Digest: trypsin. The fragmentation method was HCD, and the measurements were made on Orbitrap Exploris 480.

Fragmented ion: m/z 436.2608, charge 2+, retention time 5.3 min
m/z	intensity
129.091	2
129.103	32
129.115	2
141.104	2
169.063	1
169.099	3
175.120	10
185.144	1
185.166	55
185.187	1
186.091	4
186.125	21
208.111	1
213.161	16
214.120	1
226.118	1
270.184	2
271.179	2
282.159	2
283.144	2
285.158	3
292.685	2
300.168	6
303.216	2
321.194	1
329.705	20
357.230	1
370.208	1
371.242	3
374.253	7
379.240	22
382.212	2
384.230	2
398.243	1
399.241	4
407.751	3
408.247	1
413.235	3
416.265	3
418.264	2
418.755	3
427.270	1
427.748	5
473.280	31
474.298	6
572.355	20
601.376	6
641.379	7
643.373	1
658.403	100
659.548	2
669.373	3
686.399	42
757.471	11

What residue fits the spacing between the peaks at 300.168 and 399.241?
The gap comes to 99.073. The residue that fits is valine (V), residue mass 99.068.

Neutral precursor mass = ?
First m/z − 1.00728, then × 2: 870.507 Da.

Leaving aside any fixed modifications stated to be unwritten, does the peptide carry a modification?
The answer is no.

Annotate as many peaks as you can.
175.120 y1 +R; 416.265 y4 +GAI; 572.355 y6 +VG; 686.399 y7 +N; 407.751 y8++ +K; 186.125 b2 +GK; 300.168 b3 +N; 399.241 b4 +V; 271.179 y2-NH3; 669.373 y7-NH3; 169.099 b2-NH3; 282.159 b3-H2O; 283.144 b3-NH3; 382.212 b4-NH3; 371.242 a4; 427.748 parent-NH3++; 214.120 int VGG; 285.158 int VGGA; 129.115 R immonium

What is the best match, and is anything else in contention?
1. GKNVGGAIR 0.99

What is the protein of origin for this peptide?
Formate--tetrahydrofolate ligase (fhs, A0A8S0VVP6), residues 94 to 102.

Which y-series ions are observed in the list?
y1, y4, y6, y7 and y8.